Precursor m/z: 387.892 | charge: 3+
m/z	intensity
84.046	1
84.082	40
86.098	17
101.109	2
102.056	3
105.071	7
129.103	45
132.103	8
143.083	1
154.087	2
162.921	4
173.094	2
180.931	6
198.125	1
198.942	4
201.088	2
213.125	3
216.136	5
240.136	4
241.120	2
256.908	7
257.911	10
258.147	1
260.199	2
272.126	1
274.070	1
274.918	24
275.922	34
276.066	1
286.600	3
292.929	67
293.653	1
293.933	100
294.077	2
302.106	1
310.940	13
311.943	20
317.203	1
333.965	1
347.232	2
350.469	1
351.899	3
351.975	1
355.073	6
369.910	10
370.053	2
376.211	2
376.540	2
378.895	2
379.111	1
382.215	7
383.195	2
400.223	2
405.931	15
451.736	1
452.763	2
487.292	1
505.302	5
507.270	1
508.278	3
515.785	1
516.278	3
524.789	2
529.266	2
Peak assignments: y1 +L 132.103, y2 +K 260.199, y3 +S 347.232, y5 +GT 505.302, y6++ +K 317.203, y9++ +AAE 452.763, b2 +KE 258.147, b4 +AA 400.223, b5 +E 529.266, b9++ 451.736, b10++ +K 515.785, y5-H2O 487.292, y10-H2O++ 508.278, b2-H2O 240.136, b2-NH3 241.120, b4-NH3 383.195, b10-NH3++ 507.270, a1 101.109, parent-NH3+++ 382.215, imm E-H2O 84.046, imm K-NH3 84.082, imm L/I 86.098, imm E 102.056
Putative peptide: KEAAEKGTSKL
Assignment confidence: good
Formula: C49H88N14O18
Calculated mass: 1160.6401 Da
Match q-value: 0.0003
Protein's organism: Homo sapiens
Neutral mass: 1160.654 Da
Order not shown by the fragments: K1-E2, G7-T8

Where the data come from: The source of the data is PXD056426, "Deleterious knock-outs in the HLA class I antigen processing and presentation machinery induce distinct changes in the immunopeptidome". The sample was taken from Homo sapiens. Conditions of this sample: strain: HAP1; material: cultured cells; extract: HLA class I immunopeptides (W6/32 immunoprecipitation). The peptides were measured without protease digestion. The spectra come from Q Exactive HF, and fragmentation was by HCD.